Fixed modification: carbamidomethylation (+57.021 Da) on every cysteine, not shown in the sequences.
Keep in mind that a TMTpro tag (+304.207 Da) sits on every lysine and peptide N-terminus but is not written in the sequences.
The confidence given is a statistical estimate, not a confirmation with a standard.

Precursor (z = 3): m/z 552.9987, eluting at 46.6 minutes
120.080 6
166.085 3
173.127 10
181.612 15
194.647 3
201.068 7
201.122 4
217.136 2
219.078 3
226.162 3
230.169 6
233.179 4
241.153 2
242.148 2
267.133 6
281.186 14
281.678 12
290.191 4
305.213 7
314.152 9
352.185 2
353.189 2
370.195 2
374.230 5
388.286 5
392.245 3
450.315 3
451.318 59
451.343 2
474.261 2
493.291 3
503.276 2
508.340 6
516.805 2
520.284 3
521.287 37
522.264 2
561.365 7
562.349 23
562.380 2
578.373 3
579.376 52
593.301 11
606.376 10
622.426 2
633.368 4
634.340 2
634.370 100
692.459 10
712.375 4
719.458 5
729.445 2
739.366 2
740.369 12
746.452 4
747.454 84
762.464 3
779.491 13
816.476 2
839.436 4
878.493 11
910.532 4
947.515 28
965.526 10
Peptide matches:
- SEILMSLQK (confident, 99%)
PTMs: only the fixed ones; Formula: C61[13C]14H131N13[15N]4O21S; Calculated mass: 1655.9777 Da; Intensity explained: 78%; Precursor neutral mass: 1655.974 Da; Stretches of unproven order: none
Labelled peaks:
451.318 y(1)
226.162 y(1)(2+)
579.376 y(2)
290.191 y(2)(2+)
692.459 y(3)
779.491 y(4)
910.532 y(5)
633.368 y(8)(2+)
392.245 b(1)
521.287 b(2)
634.370 b(3)
747.454 b(4)
878.493 b(5)
965.526 b(6)
561.365 y(2)-H2O
562.349 y(2)-NH3
281.678 y(2)-NH3(2+)
762.464 y(4)-NH3
503.276 b(2)-H2O
729.445 b(4)-H2O
947.515 b(6)-H2O
493.291 a(2)
606.376 a(3)
719.458 a(4)
173.127 int. SL-CO
201.068 int. MS-H2O
201.122 int. SL
219.078 int. MS
242.148 int. LQ
305.213 intact tag

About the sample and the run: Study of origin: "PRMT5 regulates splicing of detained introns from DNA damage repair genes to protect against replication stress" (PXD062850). Sampled organism(s): Homo sapiens. Conditions of this sample: material: Merkel cell carcinoma cells. The proteins underwent trypsin digestion. The peptide ions were fragmented by HCD; the mass spectrometer was Orbitrap Eclipse.